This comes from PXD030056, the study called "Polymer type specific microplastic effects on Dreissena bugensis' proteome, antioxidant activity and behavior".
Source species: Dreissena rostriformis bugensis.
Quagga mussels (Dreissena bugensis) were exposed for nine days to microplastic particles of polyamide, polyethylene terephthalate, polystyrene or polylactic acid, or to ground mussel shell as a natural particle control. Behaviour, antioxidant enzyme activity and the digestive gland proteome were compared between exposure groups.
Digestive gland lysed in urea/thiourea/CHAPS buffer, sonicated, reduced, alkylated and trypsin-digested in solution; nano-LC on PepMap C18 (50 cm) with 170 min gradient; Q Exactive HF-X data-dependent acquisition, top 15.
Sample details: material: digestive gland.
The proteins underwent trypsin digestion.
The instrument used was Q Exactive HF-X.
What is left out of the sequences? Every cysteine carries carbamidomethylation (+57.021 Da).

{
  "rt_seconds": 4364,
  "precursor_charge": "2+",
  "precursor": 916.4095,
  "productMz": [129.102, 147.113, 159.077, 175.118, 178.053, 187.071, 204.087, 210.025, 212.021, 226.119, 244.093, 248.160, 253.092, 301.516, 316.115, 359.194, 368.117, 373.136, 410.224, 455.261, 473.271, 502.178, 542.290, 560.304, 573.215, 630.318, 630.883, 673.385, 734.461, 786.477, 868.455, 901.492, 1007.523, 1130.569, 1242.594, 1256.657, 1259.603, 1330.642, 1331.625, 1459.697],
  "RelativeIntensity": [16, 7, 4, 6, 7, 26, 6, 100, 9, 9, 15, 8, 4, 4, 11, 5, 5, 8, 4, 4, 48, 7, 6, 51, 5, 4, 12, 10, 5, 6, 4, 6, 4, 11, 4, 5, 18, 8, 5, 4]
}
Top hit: DAGEEAENDDLISPQTK, probability 99%
Molecular formula: C74H118N20O34 | Calculated mass: 1830.8119 Da | Error: -4.1 ppm | Matched intensity: 62% | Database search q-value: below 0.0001 | Measured neutral mass: 1830.804 Da | Stretches of unproven order: D1-A2, N8-D9, P14-Q15
Peak identities: 129.10 -> y1-H2O; 147.11 -> y1; 159.08 -> a2; 187.07 -> b2; 226.12 -> internal PQ; 244.09 -> b3; 248.16 -> y2; 316.12 -> internal GEE; 359.19 -> y3-NH3; 373.14 -> b4; 455.26 -> y4-H2O; 473.27 -> y4; 502.18 -> b5; 542.29 -> y5-H2O; 560.30 -> y5; 573.22 -> b6; 673.39 -> y6; 786.48 -> y7; 901.49 -> y8; 1130.57 -> y10; 1242.59 -> y11-NH3; 1259.60 -> y11; 1330.64 -> y12; 1459.70 -> y13